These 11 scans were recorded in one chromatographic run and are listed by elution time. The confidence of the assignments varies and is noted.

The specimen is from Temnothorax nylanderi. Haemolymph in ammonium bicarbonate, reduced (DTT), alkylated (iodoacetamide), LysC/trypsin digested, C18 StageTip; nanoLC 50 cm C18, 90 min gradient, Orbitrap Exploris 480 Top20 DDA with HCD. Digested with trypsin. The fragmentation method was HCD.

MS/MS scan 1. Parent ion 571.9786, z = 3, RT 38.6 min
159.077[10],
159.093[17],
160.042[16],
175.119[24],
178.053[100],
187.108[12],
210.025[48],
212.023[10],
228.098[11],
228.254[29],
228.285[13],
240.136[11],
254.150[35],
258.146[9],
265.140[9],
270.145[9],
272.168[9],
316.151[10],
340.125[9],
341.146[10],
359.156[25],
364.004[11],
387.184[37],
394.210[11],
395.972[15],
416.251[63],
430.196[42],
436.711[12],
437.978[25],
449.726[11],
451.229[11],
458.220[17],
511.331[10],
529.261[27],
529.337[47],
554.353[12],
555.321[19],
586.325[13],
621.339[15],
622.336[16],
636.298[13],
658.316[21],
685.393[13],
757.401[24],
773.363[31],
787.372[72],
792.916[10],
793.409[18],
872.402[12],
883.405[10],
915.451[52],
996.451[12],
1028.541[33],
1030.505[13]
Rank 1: KASVEAVIKEEPQER isolated at M+1 (confidence 99%)
Theoretical neutral mass: 1711.9105 Da
Cleavages seen: 10 of 14
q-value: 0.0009
Assignments: 175.119 (y(1)), 265.140 (y(4)++), 658.316 (y(5)), 787.372 (y(6)), 915.451 (y(7)), 1028.541 (y(8)), 757.401 (y(13)++), 792.916 (y(14)++), 258.146 (b(5)++), 586.325 (b(6)), 685.393 (b(7)), 270.145 (b(3)-NH3), 316.151 (internal SVE)

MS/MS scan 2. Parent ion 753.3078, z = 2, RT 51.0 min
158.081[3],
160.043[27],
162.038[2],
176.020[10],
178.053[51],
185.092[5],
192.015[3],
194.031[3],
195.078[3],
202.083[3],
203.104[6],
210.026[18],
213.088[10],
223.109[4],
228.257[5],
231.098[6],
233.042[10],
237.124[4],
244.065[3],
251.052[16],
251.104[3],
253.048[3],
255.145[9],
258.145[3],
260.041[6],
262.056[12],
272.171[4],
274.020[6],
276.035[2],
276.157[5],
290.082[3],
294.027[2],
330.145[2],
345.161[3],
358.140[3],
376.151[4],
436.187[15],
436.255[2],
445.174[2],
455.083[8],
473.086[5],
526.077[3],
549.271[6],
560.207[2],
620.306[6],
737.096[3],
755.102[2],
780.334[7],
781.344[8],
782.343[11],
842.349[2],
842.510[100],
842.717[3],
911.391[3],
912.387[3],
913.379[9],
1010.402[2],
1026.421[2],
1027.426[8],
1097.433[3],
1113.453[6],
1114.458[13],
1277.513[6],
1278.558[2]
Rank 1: ETYSNMC[Carbamidomethyl]ALC[Carbamidomethyl]EK (confidence 90%)
Theoretical neutral mass: 1504.5996 Da
Precursor mass error: +0.9 ppm
Cleavages seen: 7 of 11
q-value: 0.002
Assignments: 276.157 (y(2)), 436.187 (y(3)), 549.271 (y(4)), 620.306 (y(5)), 780.334 (y(6)), 911.391 (y(7)), 231.098 (b(2)), 258.145 (y(2)-H2O), 213.088 (b(2)-H2O), 376.151 (b(3)-H2O), 203.104 (a(2)), 912.387 (y(7) isotope)

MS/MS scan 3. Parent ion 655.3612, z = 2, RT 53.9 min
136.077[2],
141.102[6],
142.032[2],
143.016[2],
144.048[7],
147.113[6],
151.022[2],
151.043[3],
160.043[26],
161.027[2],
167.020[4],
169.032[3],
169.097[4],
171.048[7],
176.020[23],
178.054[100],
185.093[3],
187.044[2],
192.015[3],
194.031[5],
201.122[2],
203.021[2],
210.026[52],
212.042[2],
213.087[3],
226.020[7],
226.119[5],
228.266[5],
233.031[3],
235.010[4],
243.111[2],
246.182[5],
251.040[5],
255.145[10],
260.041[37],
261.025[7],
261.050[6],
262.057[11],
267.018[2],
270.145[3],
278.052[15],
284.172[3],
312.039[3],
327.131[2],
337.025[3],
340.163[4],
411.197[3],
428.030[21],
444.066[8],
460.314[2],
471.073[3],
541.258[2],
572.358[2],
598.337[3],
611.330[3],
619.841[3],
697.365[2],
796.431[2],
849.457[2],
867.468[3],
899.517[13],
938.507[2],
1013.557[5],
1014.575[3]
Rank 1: APQNPNDITIVK (confidence 80%)
Assignments: 147.113 (y(1)), 246.182 (y(2)), 460.314 (y(4)), 899.517 (y(8)), 1013.557 (y(9)), 619.841 (y(11)++), 169.097 (b(2)), 411.197 (b(4)), 611.330 (y(11)-NH3++), 141.102 (a(2))

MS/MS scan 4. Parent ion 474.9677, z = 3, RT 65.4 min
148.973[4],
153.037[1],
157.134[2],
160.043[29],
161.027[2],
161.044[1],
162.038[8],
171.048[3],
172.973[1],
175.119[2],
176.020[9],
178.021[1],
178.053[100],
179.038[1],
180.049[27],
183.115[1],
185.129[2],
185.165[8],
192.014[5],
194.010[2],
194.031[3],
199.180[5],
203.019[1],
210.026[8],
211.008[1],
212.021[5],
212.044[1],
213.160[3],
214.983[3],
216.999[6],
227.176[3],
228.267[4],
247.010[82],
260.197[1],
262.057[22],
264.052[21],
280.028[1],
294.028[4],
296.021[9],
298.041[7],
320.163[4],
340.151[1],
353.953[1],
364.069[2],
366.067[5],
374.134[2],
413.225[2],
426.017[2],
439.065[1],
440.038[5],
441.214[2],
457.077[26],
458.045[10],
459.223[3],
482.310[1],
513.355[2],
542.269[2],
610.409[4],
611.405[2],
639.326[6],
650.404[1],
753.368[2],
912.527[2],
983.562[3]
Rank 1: LVIIASNTPPLRK isolated at M+1 (confidence 55%)
Assignments: 513.355 (y(4)), 610.409 (y(5)), 912.527 (y(8)), 983.562 (y(9)), 213.160 (b(2)), 185.165 (a(2))

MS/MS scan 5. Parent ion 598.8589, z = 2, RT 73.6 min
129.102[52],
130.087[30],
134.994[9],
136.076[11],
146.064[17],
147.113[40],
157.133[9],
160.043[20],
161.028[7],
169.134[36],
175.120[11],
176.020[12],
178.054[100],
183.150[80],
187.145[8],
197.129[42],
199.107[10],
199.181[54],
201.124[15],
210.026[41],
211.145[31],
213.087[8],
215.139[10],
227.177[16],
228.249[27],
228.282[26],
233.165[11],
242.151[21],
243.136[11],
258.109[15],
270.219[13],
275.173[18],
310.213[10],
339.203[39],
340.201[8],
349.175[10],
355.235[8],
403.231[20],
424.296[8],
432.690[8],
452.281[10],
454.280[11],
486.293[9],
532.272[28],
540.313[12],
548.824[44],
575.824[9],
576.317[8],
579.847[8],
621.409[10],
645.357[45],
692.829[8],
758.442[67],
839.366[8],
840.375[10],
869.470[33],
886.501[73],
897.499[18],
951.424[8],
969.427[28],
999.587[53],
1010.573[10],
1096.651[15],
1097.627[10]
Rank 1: VPLQLIEQGAK isolated at M+1 (confidence 99%)
Theoretical neutral mass: 1194.6972 Da
Cleavages seen: 9 of 10
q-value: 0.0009
Protein match: Liver carboxylesterase 2-like (LOC112464387, A0A6J1R2T6)
Protein positions: 613-623
Assignments: 147.113 (y(1)), 275.173 (y(3)), 403.231 (y(4)), 532.272 (y(5)), 645.357 (y(6)), 758.442 (y(7)), 886.501 (y(8)), 999.587 (y(9)), 548.824 (y(10)++), 197.129 (b(2)), 310.213 (b(3)), 129.102 (y(1)-H2O), 130.087 (y(1)-NH3), 201.124 (y(2)-NH3), 869.470 (y(8)-NH3), 540.313 (y(10)-NH3++), 169.134 (a(2)), 339.203 (internal PLQ), 355.235 (internal LQL)

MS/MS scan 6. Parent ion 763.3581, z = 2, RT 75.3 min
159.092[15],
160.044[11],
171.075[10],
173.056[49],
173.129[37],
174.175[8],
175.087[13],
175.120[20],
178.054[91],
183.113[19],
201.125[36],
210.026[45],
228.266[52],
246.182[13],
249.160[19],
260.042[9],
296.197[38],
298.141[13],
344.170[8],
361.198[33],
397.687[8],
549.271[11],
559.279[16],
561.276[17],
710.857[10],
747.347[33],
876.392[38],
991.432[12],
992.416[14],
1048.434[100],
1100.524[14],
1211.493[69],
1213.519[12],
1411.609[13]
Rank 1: ISLYGDEGEAEWR isolated at M+1 (confidence 99%)
Theoretical neutral mass: 1523.6892 Da
Cleavages seen: 9 of 12
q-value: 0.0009
Assignments: 175.120 (y(1)), 361.198 (y(2)), 561.276 (y(4)), 747.347 (y(6)), 876.392 (y(7)), 1048.434 (y(9)), 1211.493 (y(10)), 1411.609 (y(12)), 201.125 (b(2)), 344.170 (y(2)-NH3), 183.113 (b(2)-H2O), 296.197 (b(3)-H2O), 173.129 (a(2)), 173.056 (internal GD), 159.092 (imm W)

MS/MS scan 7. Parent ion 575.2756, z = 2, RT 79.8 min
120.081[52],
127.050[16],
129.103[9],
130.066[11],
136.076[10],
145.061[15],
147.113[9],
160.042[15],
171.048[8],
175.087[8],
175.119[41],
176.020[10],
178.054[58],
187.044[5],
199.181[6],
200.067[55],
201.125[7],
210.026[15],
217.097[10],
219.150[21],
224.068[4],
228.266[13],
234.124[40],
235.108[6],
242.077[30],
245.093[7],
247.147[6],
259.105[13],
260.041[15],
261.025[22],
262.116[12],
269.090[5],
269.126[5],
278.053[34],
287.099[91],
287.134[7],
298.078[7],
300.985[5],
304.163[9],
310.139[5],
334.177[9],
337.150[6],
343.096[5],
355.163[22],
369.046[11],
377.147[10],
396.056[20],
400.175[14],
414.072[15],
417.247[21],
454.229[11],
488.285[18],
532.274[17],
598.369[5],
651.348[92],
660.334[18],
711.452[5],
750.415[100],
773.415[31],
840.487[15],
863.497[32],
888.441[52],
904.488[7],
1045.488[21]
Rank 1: NFDLQDLER (confidence 90%)
Theoretical neutral mass: 1148.5462 Da
Precursor mass error: -8.3 ppm
Cleavages seen: 7 of 8
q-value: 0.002
Assignments: 175.119 (y(1)), 304.163 (y(2)), 417.247 (y(3)), 532.274 (y(4)), 660.334 (y(5)), 773.415 (y(6)), 888.441 (y(7)), 262.116 (b(2)), 377.147 (b(3)), 287.134 (y(2)-NH3), 245.093 (b(2)-NH3), 234.124 (a(2)), 120.081 (imm F)

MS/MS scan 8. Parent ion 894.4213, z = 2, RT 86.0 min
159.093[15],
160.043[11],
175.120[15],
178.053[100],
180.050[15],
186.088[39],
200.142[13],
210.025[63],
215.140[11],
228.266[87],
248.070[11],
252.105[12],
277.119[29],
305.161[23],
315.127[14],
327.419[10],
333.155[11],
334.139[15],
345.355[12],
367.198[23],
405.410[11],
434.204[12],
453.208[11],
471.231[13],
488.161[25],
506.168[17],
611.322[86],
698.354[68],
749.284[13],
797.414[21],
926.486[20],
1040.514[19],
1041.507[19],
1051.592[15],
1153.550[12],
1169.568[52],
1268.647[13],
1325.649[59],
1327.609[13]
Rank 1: GGAFEGVEDQVSPFGYK isolated at M+1 (confidence 99%)
Theoretical neutral mass: 1785.8210 Da
Cleavages seen: 9 of 16
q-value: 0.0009
Assignments: 367.198 (y(3)), 611.322 (y(5)), 698.354 (y(6)), 797.414 (y(7)), 1040.514 (y(9)), 1169.568 (y(10)), 1325.649 (y(12)), 186.088 (b(3)), 333.155 (b(4)), 305.161 (a(4)), 334.139 (internal FEG)

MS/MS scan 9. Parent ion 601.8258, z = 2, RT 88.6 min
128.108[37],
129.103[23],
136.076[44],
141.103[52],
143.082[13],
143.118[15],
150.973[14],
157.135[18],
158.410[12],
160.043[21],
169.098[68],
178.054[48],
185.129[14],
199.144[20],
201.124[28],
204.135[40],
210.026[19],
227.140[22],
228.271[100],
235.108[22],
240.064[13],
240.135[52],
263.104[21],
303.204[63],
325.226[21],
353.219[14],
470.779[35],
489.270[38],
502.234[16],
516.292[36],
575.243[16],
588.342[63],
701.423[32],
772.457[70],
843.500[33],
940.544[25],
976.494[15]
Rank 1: none found

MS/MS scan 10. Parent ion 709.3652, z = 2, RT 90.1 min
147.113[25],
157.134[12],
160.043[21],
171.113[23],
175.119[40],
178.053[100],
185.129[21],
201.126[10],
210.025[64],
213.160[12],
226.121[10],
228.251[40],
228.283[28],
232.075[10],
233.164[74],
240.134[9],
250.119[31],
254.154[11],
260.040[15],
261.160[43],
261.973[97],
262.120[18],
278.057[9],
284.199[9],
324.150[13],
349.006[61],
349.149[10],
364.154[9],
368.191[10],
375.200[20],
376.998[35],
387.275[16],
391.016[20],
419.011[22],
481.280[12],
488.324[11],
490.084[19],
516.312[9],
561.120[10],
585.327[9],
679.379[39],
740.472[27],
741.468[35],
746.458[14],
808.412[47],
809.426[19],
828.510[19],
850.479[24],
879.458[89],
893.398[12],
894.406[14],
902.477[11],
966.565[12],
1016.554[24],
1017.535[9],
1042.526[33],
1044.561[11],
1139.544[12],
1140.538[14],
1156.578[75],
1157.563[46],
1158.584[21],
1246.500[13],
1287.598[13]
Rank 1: LFNYAEYEVLR isolated at M+1 (confidence 99%)
Theoretical neutral mass: 1415.7085 Da
Cleavages seen: 8 of 10
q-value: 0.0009
Assignments: 175.119 (y(1)), 387.275 (y(3)), 516.312 (y(4)), 679.379 (y(5)), 808.412 (y(6)), 879.458 (y(7)), 1042.526 (y(8)), 1156.578 (y(9)), 261.160 (b(2)), 375.200 (b(3)), 1139.544 (y(9)-NH3), 233.164 (a(2)), 349.149 (internal NYA), 1140.538 (y(9)-NH3 isotope)

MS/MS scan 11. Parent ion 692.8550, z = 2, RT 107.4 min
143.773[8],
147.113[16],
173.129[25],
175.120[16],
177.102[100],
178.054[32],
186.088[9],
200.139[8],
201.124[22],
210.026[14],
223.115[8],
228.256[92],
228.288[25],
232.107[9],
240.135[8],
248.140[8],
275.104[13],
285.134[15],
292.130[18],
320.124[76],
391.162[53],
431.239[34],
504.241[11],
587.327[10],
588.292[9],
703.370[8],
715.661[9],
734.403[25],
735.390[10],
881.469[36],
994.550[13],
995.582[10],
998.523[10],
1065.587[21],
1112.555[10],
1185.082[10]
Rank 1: [Carbamidomethyl]-FDALFFGVHFK (confidence 70%)
Assignments: 147.113 (y(1)), 431.239 (y(3)), 587.327 (y(5)), 734.403 (y(6)), 881.469 (y(7)), 994.550 (y(8)), 1065.587 (y(9)), 320.124 (b(2)), 391.162 (b(3)), 504.241 (b(4)), 177.102 (a(1)), 292.130 (a(2)), 285.134 (internal HF)